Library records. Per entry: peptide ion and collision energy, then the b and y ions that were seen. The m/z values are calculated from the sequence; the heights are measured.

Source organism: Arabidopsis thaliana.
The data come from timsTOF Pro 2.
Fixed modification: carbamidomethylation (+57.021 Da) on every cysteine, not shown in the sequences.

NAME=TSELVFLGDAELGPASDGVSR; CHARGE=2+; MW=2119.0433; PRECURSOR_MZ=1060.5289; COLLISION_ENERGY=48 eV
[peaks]
x:262.151; i:100; annotation:y2
x:530.282; i:95; annotation:b5
x:677.350; i:89; annotation:b6
x:845.411; i:59; annotation:y9
x:958.495; i:64; annotation:y10
x:1033.520; i:80; annotation:b10
x:1087.538; i:85; annotation:y11
x:1273.602; i:48; annotation:y13
//

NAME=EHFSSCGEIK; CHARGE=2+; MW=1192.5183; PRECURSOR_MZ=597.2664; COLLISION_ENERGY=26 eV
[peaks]
x:267.109; i:80; annotation:b2
x:414.177; i:40; annotation:b3
x:588.241; i:100; annotation:b5
x:606.292; i:48; annotation:y5
x:693.324; i:37; annotation:y6
x:780.356; i:86; annotation:y7
x:927.424; i:30; annotation:y8
x:934.336; i:32; annotation:b8
//

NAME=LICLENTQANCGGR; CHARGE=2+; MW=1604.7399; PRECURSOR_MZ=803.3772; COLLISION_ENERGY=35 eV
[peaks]
x:449.193; i:34; annotation:y4
x:500.290; i:47; annotation:b4
x:563.235; i:100; annotation:y5
x:629.333; i:95; annotation:b5
x:634.273; i:16; annotation:y6
x:743.376; i:35; annotation:b6
x:762.331; i:46; annotation:y7
x:863.379; i:37; annotation:y8
x:972.482; i:65; annotation:b8
x:977.422; i:42; annotation:y9
x:1043.519; i:17; annotation:b9
x:1106.464; i:51; annotation:y10
x:1157.562; i:35; annotation:b10
x:1219.548; i:48; annotation:y11
x:1317.593; i:21; annotation:b11
x:1379.579; i:36; annotation:y12
//

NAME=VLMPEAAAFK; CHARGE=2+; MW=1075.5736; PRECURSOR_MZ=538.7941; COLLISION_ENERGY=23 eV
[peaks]
x:213.160; i:33; annotation:b2
x:294.181; i:65; annotation:y2
x:344.200; i:53; annotation:b3
x:636.335; i:39; annotation:y6
x:733.388; i:100; annotation:y7
x:864.428; i:71; annotation:y8
x:977.512; i:27; annotation:y9
//

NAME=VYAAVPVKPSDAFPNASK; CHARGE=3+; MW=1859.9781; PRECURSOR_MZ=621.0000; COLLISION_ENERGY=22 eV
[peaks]
x:263.139; i:47; annotation:b2
x:334.176; i:38; annotation:b3
x:405.213; i:37; annotation:b4
x:504.282; i:20; annotation:b5
x:516.278; i:100; annotation:y5
x:581.299; i:53; annotation:y11^2
x:663.346; i:41; annotation:y6
x:679.359; i:54; annotation:y13^2
x:764.412; i:73; annotation:y15^2
x:799.930; i:66; annotation:y16^2
x:857.944; i:28; annotation:b17^2
x:936.442; i:38; annotation:y9
x:1033.495; i:59; annotation:y10
//